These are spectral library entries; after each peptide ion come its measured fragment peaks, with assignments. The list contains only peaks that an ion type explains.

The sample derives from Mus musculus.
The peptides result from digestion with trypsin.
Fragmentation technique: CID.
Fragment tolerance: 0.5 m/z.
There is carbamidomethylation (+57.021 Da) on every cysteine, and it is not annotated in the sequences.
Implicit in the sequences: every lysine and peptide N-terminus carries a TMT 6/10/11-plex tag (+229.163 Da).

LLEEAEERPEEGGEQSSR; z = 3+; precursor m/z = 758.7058
    1076.29 : 0.234 y10 isotope
    1075.29 : 0.436 y10
    1058.29 : 0.102 y10-NH3
    1050.55 : 0.354 b17^2+
    1041.41 : 0.145 b17-H2O^2+
    1007.31 : 0.260 b16^2+
    966.58 : 0.352 y17^2+
    963.65 : 0.347 b15^2+
    915.45 : 0.396 b6 isotope
    914.28 : 0.894 b6
    910.29 : 0.150 y16^2+
    899.62 : 0.831 b14^2+
    886.33 : 0.102 a6
    850.39 : 0.126 y8 isotope
    849.27 : 0.206 y8
    845.62 : 0.295 y15^2+
    806.80 : 0.131 b12^2+
    780.79 : 0.497 y14^2+
    745.11 : 0.122 y13^2+
    720.14 : 0.361 y7
    715.26 : 0.291 b4 isotope
    714.27 : 0.491 b4
    713.22 : 0.323 b10^2+
    680.67 : 1.000 y12^2+
    616.29 : 0.332 y11^2+
    600.26 : 0.636 b8^2+
    585.34 : 0.196 b3
    478.18 : 0.077 y4 isotope
    477.13 : 0.238 y4
    456.33 : 0.116 b2
    343.28 : 0.130 b1
Match confidence: near certain